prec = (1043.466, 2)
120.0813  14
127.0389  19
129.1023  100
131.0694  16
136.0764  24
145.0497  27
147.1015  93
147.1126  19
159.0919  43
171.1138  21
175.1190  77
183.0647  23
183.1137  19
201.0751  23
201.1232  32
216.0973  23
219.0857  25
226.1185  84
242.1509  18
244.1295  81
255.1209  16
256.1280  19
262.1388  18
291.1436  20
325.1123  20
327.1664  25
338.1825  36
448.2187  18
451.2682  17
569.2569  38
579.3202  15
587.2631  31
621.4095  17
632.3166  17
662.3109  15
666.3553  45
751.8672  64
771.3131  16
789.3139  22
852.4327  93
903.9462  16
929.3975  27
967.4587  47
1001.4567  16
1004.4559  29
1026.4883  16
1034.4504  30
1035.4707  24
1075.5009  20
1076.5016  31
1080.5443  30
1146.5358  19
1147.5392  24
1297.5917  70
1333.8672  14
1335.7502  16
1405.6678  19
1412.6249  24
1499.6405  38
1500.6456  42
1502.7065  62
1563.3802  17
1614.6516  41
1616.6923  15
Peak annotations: 136.0764 Imm-Y | 159.0919 Imm-W | 175.1190 y1 | 201.1232 a2 | 338.1825 y2 | 451.2682 y3 | 569.2569 b5-H2O | 579.3202 y4 | 587.2631 b5 | 666.3553 y5 | 771.3131 b7-H2O | 789.3139 b7 | 852.4327 y6 | 929.3975 y15++ | 967.4587 y7 | 1034.4504 parent-H2O++ | 1080.5443 y8 | 1297.5917 y10 | 1412.6249 y11 | 1499.6405 y12 | 1500.6456 y12 13C
Best match: EVDKDSDGC(cam)LDWSQLYR, probability 99%
Elemental formula: C88H132N24O33S
Theoretical neutral mass: 2084.9109 Da
Bonds covered: 12 of 16
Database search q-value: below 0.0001
Protein's organism: Chlamydomonas reinhardtii
Precursor neutral mass: 2084.917 Da
Order not fixed by the main ion series: E1-V2, D3-D5, G8-C9

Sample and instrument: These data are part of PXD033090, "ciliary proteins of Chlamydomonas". The specimen is from Chlamydomonas reinhardtii. Sample details: strain: 21gr (CC-1690, mt+); genotype: wild type; material: cilia. Peptides were generated by digestion with trypsin. Fragmentation by HCD; spectra measured on Q Exactive HF.